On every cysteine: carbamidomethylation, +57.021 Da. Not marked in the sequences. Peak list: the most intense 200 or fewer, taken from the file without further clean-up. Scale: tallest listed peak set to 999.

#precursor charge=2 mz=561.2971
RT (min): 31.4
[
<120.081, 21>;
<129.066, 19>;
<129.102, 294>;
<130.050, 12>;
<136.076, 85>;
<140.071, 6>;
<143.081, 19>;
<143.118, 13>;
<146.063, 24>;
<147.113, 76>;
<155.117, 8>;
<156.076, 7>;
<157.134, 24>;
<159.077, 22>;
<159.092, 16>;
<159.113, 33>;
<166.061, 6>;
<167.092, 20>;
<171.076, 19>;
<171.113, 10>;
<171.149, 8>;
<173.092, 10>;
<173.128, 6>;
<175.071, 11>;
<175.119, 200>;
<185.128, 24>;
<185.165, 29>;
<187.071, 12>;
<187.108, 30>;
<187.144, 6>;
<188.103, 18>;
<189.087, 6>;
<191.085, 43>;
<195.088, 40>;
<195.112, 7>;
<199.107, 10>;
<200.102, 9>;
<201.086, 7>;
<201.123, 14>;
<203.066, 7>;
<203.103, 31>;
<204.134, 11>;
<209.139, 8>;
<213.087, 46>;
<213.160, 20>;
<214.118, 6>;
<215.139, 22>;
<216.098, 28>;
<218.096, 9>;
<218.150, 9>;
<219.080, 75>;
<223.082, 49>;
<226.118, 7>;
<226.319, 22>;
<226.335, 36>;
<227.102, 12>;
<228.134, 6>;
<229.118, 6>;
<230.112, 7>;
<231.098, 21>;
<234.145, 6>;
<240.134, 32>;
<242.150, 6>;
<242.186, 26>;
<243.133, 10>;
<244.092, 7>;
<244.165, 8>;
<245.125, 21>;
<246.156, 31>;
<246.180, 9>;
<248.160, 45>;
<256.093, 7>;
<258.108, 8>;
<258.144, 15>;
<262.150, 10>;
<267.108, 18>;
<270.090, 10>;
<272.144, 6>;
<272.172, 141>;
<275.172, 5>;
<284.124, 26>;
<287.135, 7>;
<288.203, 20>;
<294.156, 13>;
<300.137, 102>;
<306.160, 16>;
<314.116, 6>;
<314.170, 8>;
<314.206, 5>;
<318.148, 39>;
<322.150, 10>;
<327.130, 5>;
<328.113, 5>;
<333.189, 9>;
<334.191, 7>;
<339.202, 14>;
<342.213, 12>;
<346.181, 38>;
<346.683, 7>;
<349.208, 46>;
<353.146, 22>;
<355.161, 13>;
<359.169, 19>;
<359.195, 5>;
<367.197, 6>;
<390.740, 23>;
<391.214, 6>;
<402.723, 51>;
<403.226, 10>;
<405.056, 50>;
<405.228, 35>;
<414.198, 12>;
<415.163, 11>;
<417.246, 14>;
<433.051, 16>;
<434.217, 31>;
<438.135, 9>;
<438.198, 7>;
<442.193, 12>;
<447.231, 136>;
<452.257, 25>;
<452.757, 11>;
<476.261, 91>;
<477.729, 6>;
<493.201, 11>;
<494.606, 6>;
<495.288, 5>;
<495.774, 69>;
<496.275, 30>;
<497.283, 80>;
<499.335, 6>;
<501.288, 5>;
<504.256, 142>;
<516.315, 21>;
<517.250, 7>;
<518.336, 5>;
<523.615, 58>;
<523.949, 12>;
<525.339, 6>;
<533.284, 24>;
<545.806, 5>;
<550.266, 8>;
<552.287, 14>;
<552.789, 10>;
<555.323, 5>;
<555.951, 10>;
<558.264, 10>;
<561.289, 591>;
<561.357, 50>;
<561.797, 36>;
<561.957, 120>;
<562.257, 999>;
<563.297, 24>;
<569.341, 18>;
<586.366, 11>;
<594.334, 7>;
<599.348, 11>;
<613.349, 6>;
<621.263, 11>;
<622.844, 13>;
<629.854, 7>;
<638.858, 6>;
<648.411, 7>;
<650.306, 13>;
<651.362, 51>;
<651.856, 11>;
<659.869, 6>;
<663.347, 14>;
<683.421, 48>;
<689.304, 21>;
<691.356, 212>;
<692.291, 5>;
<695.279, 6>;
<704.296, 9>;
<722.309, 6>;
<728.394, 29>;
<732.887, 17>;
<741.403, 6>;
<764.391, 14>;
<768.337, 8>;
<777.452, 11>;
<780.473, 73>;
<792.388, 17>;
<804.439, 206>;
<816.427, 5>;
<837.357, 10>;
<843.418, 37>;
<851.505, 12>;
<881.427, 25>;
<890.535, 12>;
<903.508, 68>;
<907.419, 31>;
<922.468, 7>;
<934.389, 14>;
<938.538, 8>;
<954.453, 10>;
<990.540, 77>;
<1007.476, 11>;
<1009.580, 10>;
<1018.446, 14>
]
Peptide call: MSVLKEQMR (confidence 90%)
Mods: none
Molecular formula: C46H84N14O14S2
Theoretical neutral mass: 1120.5733 Da
Error: +5.7 ppm
Bonds covered: 7 of 8
Observed mass: 1120.580 Da
Order taken from the database: K5-E6
Interpreted peaks: y1 175.119, a2 191.085, b2 219.080, b3-H2O 300.137, y2 306.160, b3 318.148, y5++ 346.181, y5++ isotope 346.683, y6++ 402.723, y6++ isotope 403.226, y3 434.217, y7++ 452.257, y7++ isotope 452.757, y8++ 495.774, y8++ isotope 496.275, precursor-H2O++ 552.287, precursor-H2O++ isotope 552.789, y5 691.356, y6 804.439, b7 816.427, y7 903.508, y8 990.540
Likely co-fragmented peptide: NTDEM(+15.99)VELR/2 at m/z 561.76, with b2 216.098, y2 288.203, y3 417.246, y4 516.315, y5 663.347, y6 792.388, y7 907.419

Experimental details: The sample was taken from Rattus norvegicus. Experimental condition: strain: Brown Norway; material: visual cortex. Digestion of the proteins employed trypsin. The mass spectrometer used for acquisition was Orbitrap Exploris 480.